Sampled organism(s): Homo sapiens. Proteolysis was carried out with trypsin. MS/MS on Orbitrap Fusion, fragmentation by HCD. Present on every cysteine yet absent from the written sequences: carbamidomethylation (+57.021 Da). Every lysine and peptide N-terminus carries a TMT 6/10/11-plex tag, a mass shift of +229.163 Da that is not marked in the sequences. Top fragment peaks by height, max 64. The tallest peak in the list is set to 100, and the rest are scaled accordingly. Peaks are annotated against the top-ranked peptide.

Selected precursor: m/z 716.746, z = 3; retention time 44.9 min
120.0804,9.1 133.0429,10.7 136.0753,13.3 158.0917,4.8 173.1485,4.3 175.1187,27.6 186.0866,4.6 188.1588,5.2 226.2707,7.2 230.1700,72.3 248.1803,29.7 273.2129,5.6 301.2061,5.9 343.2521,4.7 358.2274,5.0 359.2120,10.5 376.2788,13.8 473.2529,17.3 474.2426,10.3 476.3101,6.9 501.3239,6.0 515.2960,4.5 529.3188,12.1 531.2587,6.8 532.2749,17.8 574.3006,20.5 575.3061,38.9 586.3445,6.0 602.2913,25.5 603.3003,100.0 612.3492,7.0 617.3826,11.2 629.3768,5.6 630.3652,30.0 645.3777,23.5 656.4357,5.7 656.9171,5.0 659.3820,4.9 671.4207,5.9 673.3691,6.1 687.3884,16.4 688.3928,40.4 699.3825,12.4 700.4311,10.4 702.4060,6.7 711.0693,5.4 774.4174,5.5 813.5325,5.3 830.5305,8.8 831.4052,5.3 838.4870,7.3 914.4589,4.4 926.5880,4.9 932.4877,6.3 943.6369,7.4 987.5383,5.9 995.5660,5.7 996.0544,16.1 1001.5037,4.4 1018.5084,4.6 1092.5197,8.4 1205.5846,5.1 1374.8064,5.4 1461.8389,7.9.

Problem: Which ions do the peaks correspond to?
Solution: y1+ 175.1187; y5+ 830.5305; y10+ 1374.8064; y11+ 1461.8389; y13++ 838.4870; b1+ 301.2061; b2+ 358.2274; b3+ 473.2529; b4+ 574.3006; b5+ 687.3884; b6+ 774.4174; b8+ 932.4877; b9+ 1092.5197; y1-NH3+ 158.0917; y4-NH3+ 700.4311; y6-NH3+ 926.5880; a1+ 273.2129; precursor-NH3+++ 711.0693; imm C(cam) 133.0429; cleaved tag 230.1700

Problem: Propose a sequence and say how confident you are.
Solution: AGDTLSGTCLLIANKR (confidence 99%)